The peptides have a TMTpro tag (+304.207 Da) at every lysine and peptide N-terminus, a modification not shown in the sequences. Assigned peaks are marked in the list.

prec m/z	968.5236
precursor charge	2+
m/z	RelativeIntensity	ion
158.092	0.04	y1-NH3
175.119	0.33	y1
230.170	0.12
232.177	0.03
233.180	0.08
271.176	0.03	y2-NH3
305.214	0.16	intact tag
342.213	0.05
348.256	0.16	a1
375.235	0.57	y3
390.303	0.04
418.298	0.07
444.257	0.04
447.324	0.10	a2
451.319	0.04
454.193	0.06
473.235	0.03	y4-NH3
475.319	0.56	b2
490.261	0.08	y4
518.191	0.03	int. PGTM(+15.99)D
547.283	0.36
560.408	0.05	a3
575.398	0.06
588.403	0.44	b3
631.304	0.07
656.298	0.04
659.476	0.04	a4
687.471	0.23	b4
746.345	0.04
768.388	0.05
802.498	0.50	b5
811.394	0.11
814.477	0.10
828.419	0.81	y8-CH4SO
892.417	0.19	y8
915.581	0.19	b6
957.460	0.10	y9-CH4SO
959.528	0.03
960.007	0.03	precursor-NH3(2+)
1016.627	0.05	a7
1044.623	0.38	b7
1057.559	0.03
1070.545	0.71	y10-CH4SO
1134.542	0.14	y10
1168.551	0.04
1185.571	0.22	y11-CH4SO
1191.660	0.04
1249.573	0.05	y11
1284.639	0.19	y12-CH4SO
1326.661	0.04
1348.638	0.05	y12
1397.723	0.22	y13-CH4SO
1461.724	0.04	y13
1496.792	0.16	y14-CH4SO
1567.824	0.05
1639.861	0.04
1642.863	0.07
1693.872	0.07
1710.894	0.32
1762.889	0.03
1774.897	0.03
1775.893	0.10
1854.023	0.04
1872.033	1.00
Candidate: AVLVDLEPGTM(+15.99)DSIR 0.99
Modifications: oxidation on M11
Monoisotopic mass: 1935.0308 Da
Precursor mass error: +1.0 ppm
Share of listed intensity explained: 68%
Source protein: Tubulin beta-1 chain (Tubb1, A2AQ07)
Precursor neutral mass: 1935.033 Da
Order not shown by the fragments: A1-V2, P8-M11, S13-I14

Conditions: Sample: Mus musculus. Conditions of this sample: strain: C57BL/6J; genotype: wild type; mixed in run: ages 6, 15, 24 and 30 months. Cleaved with trypsin. Source instrument: Orbitrap Fusion Lumos.